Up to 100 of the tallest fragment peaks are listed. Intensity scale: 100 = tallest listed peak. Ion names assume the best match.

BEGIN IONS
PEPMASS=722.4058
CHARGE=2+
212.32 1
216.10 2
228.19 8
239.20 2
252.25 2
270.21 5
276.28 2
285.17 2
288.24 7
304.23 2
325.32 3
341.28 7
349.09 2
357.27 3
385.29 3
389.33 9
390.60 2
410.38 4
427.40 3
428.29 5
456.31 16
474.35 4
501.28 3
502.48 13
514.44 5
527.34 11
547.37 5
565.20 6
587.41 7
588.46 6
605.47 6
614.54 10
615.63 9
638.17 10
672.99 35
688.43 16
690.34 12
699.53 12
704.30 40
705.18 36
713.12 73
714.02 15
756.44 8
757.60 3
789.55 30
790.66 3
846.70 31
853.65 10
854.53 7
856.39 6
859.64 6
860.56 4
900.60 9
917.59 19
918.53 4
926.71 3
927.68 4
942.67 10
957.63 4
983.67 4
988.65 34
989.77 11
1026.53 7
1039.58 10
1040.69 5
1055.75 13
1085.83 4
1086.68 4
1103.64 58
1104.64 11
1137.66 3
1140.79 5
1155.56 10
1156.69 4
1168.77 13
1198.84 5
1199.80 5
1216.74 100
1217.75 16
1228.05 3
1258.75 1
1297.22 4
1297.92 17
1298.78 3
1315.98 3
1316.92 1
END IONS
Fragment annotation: y11 at 1216.74, p-18(2+) at 713.12, y10 at 1103.64, y12(2+) at 672.99, y9 at 988.65, y7 at 789.55, y8 at 917.59, b12 at 1297.92, y6 at 688.43, y11 iso1 at 1217.75, b4 at 456.31, b10 at 1055.75, b11 at 1168.77, y4 at 502.48, y10 iso1 at 1104.64, b5 at 527.34, y9 iso1 at 989.77, b9 at 942.67, y5-17 at 614.54, y8-17 at 900.60, y3 at 389.33, b2 at 228.19, b7 at 756.44, b3 at 341.28, a4 at 428.29, a11 at 1140.79, y10-17 at 1086.68, y8 iso1 at 918.53, y7 iso1 at 790.66, b7 iso1 at 757.60, b12 iso1 at 1298.78, y2 at 276.28
Top candidate: VKIDAQTGEILEK
ID confidence: high
Modifications: none | Elemental formula: C63H110N16O22 | Explained intensity: 61% | Bonds covered: 11 of 12 | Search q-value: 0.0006 | Protein's organism: Staphylococcus aureus | Observed mass: 1442.797 Da

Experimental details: Sampled organism(s): Staphylococcus aureus subsp. aureus str. Newman. Experimental condition: strain: Newman; material: cells; medium: chemically defined medium without methionine; treatment: methionine addition after methionine deprivation; dose: 10 mM methionine. Protein cleavage by trypsin. Fragment m/z values are accurate only to about 0.5.